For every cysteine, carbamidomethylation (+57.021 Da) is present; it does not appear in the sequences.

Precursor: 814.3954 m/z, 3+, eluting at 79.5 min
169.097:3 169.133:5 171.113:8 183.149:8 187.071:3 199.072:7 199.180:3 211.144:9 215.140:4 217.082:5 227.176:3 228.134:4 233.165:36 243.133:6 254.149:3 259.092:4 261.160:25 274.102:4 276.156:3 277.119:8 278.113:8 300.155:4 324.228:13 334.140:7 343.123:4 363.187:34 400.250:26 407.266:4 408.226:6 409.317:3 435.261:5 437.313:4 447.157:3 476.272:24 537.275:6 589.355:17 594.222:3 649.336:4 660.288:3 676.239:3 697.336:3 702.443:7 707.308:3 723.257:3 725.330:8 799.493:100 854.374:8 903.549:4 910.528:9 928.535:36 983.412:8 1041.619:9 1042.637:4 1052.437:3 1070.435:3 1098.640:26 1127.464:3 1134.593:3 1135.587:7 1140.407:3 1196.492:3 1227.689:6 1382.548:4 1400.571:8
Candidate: FIFEGMEESGSEGLEPLLISEK (99%)
Mods: none
Elemental formula: C109H169N23O38S
Precursor error: -3.1 ppm
Explained intensity: 87%
Backbone bonds with an ion: 18 of 21
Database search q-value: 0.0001
Precursor neutral mass: 2440.164 Da
Ions assigned:
m/z 799.493: y7
m/z 233.165: a2
m/z 928.535: y8
m/z 363.187: y3
m/z 400.250: y7^2
m/z 1098.640: y10
m/z 261.160: b2
m/z 476.272: y4
m/z 589.355: y5
m/z 324.228: internal PLL
m/z 1041.619: y9
m/z 910.528: y8-H2O
m/z 211.144: internal PL
m/z 1400.571: b13
m/z 277.119: internal FE
m/z 725.330: b6
m/z 183.149: internal PL-CO
m/z 983.412: b8
m/z 171.113: internal GL
m/z 854.374: b7
m/z 702.443: y6
m/z 334.140: internal FEG
m/z 199.072: internal ES-H2O
m/z 408.226: b3
m/z 243.133: internal LE
m/z 1227.689: y11
m/z 537.275: b4
m/z 217.082: internal ES
m/z 437.313: internal PLLI
m/z 300.155: internal EGL
m/z 259.092: internal EE
m/z 1382.548: b13-H2O
m/z 274.102: internal ESG
m/z 215.140: internal LE-CO
m/z 1196.492: b11-H2O
m/z 697.336: a6
m/z 1070.435: b9
m/z 447.157: internal EGME
m/z 1127.464: b10
m/z 199.180: internal LL-CO
m/z 187.071: internal EG
m/z 276.156: y2
m/z 227.176: internal LL
m/z 1052.437: b9-H2O

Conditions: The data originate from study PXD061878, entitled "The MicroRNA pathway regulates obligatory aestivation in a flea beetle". The biological material was derived from Psylliodes chrysocephalus. Recorded for this sample: material: whole body, adult females (pool of 4). For digestion, trypsin was used. Mass spectrometer: Q Exactive. Fragmentation method: HCD.